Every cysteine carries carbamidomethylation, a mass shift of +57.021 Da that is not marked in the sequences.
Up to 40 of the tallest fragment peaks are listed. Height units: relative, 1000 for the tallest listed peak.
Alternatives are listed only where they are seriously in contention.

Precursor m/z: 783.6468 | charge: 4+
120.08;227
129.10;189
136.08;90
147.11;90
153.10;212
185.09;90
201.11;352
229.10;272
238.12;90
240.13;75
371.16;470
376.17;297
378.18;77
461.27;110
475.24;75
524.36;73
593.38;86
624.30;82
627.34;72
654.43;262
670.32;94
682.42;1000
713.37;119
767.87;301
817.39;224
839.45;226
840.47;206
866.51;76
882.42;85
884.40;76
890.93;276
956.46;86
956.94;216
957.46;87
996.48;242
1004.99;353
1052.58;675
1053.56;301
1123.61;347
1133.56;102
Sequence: [Acetyl]-RVIISAPSADAPMFVMGVNHEKYDNSLK, probability 30%; something unlisted, probability 70%
Measured neutral mass: 3130.558 Da
Ions assigned: 682.42 is b6; 1052.58 is b10; 371.16 is int(PSAD); 1004.99 is y17++; 201.11 is int(PM-CO); 1123.61 is b11; 767.87 is y13++; 376.17 is int(PMF); 890.93 is y15++; 229.10 is int(PM); 654.43 is a6; 996.48 is y17-NH3++; 120.08 is immonium F; 817.39 is y14++; 129.10 is y1-H2O; 461.27 is y4; 1133.56 is y9; 670.32 is y17+++; 147.11 is y1; 136.08 is immonium Y; 185.09 is int(PS); 956.46 is y16++; 593.38 is b5-H2O; 882.42 is y15-NH3++; 624.30 is y10++; 378.18 is int(MFV); 866.51 is b8; 475.24 is int(PMFV); 524.36 is b4

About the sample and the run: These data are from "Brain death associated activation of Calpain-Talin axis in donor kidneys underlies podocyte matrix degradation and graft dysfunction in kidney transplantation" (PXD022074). The sample is from Homo sapiens. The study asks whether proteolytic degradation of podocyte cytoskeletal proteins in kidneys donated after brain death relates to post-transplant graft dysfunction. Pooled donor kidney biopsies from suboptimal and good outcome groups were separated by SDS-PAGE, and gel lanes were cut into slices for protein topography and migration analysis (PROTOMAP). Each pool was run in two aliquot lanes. Conditions of this sample: run type: fraction series; material: kidney cortex biopsy, pooled; fraction: gel slice 16. The enzyme used for digestion was trypsin. The data come from Q Exactive HF.